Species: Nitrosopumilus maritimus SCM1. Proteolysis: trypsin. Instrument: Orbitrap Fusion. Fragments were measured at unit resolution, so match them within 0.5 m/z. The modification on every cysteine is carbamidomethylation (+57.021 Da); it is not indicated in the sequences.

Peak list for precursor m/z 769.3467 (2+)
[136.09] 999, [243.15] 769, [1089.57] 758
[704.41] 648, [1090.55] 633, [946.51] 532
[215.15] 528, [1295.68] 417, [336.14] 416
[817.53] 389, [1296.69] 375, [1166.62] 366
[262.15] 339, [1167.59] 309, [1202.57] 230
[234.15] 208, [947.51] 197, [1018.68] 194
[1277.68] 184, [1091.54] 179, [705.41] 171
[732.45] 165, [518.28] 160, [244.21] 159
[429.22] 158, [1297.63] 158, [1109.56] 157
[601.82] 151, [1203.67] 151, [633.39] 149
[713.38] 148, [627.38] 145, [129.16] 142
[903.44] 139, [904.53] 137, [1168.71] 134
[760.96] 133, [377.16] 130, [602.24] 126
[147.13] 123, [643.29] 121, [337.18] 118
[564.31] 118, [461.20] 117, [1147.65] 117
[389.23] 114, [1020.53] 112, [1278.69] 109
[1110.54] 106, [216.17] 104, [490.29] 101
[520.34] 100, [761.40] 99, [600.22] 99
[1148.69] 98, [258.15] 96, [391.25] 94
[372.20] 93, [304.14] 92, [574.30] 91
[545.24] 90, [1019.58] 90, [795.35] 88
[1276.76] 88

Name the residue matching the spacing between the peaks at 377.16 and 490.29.
Gap 113.13: leucine or isoleucine (L/I), residue mass 113.08.

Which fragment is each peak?
147.13 = y1, 262.15 = y2, 377.16 = y3, 490.29 = y4, 627.38 = y5, 903.44 = y7, 1089.57 = y9, 545.24 = y9++, 1202.57 = y10, 601.82 = y10++, 336.14 = b3, 1276.76 = b11, 129.16 = y1-H2O, 136.09 = immonium Y, 1090.55 = y9 13C, 1203.67 = y10 13C

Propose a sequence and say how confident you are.
DGYIGEFEHIDDK (99%)

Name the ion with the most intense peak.
m/z 136.09 is identified as immonium Y, representing the immonium ion of tyrosine.

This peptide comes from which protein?
Small ribosomal subunit protein uS8 (rps8, A9A5I0), residues 44 to 56.

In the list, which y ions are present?
y1, y2, y3, y4, y5, y7, y9 and y10.